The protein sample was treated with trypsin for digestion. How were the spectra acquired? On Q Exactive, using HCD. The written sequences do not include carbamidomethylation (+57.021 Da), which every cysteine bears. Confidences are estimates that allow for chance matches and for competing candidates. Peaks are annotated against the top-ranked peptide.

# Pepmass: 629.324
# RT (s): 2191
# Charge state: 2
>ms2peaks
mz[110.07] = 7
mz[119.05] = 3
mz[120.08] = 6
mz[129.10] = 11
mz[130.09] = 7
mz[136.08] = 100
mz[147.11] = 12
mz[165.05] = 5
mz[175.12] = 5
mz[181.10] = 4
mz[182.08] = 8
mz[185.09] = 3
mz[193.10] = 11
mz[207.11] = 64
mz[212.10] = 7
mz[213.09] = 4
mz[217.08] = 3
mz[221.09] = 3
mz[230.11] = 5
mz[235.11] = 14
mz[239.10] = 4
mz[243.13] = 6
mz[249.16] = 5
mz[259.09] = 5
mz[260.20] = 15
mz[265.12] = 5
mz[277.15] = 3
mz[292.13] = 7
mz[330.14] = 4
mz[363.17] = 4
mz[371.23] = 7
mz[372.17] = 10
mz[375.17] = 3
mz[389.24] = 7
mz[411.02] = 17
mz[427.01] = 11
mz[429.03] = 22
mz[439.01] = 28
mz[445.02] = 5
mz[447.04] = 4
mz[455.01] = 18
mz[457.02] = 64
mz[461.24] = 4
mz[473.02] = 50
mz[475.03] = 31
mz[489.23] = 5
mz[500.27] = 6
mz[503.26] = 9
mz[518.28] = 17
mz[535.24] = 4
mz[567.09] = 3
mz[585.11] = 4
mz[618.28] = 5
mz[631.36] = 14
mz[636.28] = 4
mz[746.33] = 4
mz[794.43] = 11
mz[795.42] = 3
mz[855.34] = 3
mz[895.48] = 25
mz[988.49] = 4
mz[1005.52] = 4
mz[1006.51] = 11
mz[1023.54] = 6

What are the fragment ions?
147.11: y1
260.20: y2
389.24: y3
518.28: y4
631.36: y5
794.43: y6
895.48: y7
1023.54: y8
235.11: b2
363.17: b3
129.10: y1-H2O
130.09: y1-NH3
371.23: y3-H2O
500.27: y4-H2O
1005.52: y8-H2O
1006.51: y8-NH3
503.26: y8-H2O^2
207.11: a2
212.10: internal-QT-H2O
230.11: internal-QT
243.13: internal-IE
249.16: internal-YI-CO
259.09: internal-EE
265.12: internal-TY
277.15: internal-YI
292.13: internal-YQ
372.17: internal-IEE
535.24: internal-YIEE
136.08: immonium Y

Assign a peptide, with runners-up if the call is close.
AYQTYIEELK [0.99]

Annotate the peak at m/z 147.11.
m/z 147.11: y1, the last residue (K), charge 1+.

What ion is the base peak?
m/z: 136.08 | Ion: immonium Y | Description: the immonium ion of tyrosine

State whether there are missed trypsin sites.
Zero.

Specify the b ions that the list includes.
b2 and b3.